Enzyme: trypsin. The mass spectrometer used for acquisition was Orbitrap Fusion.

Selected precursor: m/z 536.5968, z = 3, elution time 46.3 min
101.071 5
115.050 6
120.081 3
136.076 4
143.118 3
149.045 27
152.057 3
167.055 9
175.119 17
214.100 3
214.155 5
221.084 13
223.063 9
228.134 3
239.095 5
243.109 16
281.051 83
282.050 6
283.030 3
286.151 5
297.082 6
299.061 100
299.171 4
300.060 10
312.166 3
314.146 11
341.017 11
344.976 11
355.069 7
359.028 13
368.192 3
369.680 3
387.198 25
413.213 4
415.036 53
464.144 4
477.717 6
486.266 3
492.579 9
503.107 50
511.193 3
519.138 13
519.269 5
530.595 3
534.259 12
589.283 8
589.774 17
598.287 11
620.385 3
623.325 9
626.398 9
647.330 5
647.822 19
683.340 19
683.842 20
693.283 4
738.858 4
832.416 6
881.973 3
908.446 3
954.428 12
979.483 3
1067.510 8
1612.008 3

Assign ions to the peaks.
y_1 175.12 | y_3 387.20 | y_4 486.27 | y_5 623.33 | y_5^2 312.17 | y_6^2 369.68 | y_8 954.43 | y_8^2 477.72 | y_9 1067.51 | y_9^2 534.26 | y_10^2 598.29 | y_11^2 647.82 | y_12^2 683.34 | b_2 115.05 | b_3 243.11 | b_4 314.15 | b_5 413.21 | y_10-18^2 589.28 | y_10-17^2 589.77 | y_13-17^2 738.86 | a_4 286.15 | parent-18^3 530.60 | internal QAV 299.17 | immonium Q 101.07 | y_12^2 13C 683.84

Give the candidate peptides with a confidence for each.
GGQAVQLSEDHVPDR
Confidence in the match: 0.99
Could also be: n/a

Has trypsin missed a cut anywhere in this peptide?
The peptide contains none.

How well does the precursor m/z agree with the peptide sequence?
m/z (calc) = 536.5973; error = -0.9 ppm.